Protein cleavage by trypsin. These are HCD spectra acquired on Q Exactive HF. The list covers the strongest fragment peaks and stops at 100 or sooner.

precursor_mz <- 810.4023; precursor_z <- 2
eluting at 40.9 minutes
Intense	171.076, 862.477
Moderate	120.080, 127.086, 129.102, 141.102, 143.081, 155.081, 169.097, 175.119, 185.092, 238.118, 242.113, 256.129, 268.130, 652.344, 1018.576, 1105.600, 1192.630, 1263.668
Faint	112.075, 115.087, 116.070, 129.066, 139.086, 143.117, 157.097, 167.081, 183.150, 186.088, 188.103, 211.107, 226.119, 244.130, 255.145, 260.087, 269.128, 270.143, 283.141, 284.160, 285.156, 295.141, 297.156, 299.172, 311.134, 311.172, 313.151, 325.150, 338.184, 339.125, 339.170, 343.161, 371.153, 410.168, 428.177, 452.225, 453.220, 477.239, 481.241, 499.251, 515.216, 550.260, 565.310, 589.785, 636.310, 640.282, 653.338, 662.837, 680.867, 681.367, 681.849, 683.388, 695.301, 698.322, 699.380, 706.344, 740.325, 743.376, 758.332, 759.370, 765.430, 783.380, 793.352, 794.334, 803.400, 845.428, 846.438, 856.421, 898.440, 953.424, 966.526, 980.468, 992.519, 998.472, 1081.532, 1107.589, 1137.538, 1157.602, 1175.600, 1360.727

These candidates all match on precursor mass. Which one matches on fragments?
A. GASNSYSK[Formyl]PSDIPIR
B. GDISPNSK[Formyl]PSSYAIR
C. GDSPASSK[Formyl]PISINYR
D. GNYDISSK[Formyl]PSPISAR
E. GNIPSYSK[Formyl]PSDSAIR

C: GDSPASSK[Formyl]PISINYR. Count of matched b and y ions: 2 for A, 1 for B, 17 for C, 1 for D and 2 for E.

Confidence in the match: 90%
Peak identities:
| m/z | ion |
|---|---|
| 175.119 | y1 |
| 238.118 | int(SPA-18) |
| 256.129 | int(SPA) |
| 260.087 | b3 |
| 338.184 | y2 |
| 339.125 | b4-18 |
| 343.161 | int(SPAS) |
| 371.153 | b8-17^2+ |
| 410.168 | b5-18 |
| 428.177 | b5 |
| 452.225 | y3 |
| 499.251 | int(PASSK[Formyl]) |
| 515.216 | b6 |
| 565.310 | y4 |
| 652.344 | y5 |
| 680.867 | y12^2+ |
| 740.325 | b8-18 |
| 758.332 | b8 |
| 765.430 | y6 |
| 862.477 | y7 |
| 1018.576 | y8 |
| 1105.600 | y9 |
| 1175.600 | y10-17 |
| 1192.630 | y10 |
| 1263.668 | y11 |
| 1360.727 | y12 |